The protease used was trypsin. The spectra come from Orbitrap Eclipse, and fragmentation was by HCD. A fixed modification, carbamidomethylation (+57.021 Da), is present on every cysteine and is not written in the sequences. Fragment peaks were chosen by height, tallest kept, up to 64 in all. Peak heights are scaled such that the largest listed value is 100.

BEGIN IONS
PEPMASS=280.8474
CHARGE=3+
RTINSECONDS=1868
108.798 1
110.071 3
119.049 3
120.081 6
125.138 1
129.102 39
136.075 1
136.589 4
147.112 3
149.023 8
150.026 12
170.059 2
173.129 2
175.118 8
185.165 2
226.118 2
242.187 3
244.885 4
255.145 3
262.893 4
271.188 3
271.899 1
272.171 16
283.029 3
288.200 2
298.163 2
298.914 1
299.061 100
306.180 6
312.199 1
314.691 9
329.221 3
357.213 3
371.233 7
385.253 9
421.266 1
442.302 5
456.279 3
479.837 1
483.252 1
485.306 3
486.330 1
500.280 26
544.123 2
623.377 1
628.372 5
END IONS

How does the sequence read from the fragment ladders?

For precursor m/z 280.8474 and charge 3+: neutral mass 839.520 Da.

Take water plus a proton (19.018) as the start and read the y series from the C-terminus:
y1 175.118: +156.100 = R
y2 272.171: +97.053 = P
y3 385.253: +113.082 = L/I
y4 500.280: +115.027 = D
y5 628.372: +128.092 = K
What remains between the final y ion and the whole peptide (MH+)? 212.16 = a gap consistent with L/I + V

So far the sequence reads [gap 212.16]KDLPR, with masses in place of the unread parts. I and L are not distinguished.

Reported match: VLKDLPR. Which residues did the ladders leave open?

212.16: VL, 212.152 by calculation
Calculated mass 839.523 Da; observed 839.520 Da.

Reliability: 99%
Marked peaks: y2(2+) (136.59) | y1 (175.12) | a2 (185.17) | y2-NH3 (255.15) | y2 (272.17) | y5-NH3(2+) (306.18) | y5(2+) (314.69) | internal-LKD (357.21) | y6(2+) (371.23) | y3 (385.25) | b4 (456.28) | y4-NH3 (483.25) | y4 (500.28) | y5 (628.37)